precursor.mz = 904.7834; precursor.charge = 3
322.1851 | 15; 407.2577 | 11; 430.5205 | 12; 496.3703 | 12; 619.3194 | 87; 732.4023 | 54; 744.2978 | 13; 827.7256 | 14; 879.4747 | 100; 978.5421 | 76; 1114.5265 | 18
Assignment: AADEDELKEIAFDSSLVFIPAEFR
Reliability: 0.90
Lower-ranked matches: -
Mods: none | Elemental formula: C123H186N28O41 | Calculated mass: 2711.3330 Da | Intensity explained: 88% | Cleavages seen: 7 of 23 | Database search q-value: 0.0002 | From protein: Collagen alpha-3(VI) chain (Col6a3, E9PWQ3) | Location: 585-608 | Taxon: Mus musculus | Observed mass: 2711.328 Da
Peak identities:
y7: 879.47
y5: 619.32
y8: 978.54
y6: 732.40
b10: 1114.53
y2: 322.19
b7: 744.30

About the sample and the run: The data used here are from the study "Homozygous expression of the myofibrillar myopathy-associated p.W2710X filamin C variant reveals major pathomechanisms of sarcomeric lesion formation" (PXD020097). organism=Mus musculus. Experimental condition: material: soleus muscle fiber sarcoplasm, laser-microdissected; extract: tryptic digest. The protease used was trypsin. The measurements were made on Q Exactive.